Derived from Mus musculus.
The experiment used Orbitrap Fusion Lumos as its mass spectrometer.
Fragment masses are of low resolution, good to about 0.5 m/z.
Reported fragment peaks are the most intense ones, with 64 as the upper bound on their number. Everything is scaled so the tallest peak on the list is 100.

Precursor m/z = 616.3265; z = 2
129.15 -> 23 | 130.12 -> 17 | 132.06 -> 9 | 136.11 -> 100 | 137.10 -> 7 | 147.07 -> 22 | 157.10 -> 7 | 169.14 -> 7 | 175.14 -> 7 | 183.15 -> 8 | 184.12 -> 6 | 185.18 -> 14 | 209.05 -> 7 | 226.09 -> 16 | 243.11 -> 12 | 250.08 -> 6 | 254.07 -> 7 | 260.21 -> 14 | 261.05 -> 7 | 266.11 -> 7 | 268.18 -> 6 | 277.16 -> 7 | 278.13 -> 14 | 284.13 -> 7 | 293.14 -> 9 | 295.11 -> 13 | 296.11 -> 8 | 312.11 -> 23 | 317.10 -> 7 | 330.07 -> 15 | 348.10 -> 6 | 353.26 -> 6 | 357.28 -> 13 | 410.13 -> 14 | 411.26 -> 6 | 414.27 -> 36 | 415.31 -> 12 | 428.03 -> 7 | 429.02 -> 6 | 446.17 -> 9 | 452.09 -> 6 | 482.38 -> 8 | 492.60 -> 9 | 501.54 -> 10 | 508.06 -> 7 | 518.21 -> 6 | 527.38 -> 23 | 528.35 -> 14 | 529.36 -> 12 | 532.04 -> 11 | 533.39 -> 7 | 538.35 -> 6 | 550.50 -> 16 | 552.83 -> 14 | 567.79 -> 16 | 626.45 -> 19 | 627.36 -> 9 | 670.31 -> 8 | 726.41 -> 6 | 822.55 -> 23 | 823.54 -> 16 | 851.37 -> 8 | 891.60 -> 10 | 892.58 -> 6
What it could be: {"NQS[Phospho]PVVLGPIK": "very strong, 99%"}
Chemical formula: C52H91N14O18P | Calculated monoisotopic mass: 1230.6373 Da | Protein's organism: Mus musculus
Peak annotations: 129.15 y1-18; 147.07 y1; 226.09 b2-17; 243.11 b2; 260.21 y2; 312.11 b3-98; 357.28 y3; 410.13 b3; 414.27 y4; 415.31 y4 isotope; 527.38 y5; 626.45 y6; 627.36 y6 isotope; 822.55 y8; 823.54 y8 isotope; 891.60 y9-98; 892.58 y9-98 isotope